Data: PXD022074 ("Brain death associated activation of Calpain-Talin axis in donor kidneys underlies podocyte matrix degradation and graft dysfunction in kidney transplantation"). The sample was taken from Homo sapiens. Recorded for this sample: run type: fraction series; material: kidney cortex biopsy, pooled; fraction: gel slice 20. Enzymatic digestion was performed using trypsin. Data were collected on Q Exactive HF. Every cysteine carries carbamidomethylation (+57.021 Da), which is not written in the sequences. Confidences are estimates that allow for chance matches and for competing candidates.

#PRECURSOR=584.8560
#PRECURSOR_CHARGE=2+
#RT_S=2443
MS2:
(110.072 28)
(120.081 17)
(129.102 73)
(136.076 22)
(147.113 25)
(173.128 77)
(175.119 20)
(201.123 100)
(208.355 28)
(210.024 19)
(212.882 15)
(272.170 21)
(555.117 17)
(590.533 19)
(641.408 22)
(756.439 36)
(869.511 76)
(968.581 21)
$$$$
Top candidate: SLVLDLKQPR
Conf.: 99%
Could also be: none close
Molecular formula: C52H93N15O15
Calculated mass: 1167.6976 Da
Mass error: -0.1 ppm
Matched intensity: 59%
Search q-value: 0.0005
Measured neutral mass: 1167.697 Da
Peak identities:
- a2, 173.128
- y1, 175.119
- b2, 201.123
- y2, 272.170
- y5, 641.408
- y6, 756.439
- y7, 869.511
- y8, 968.581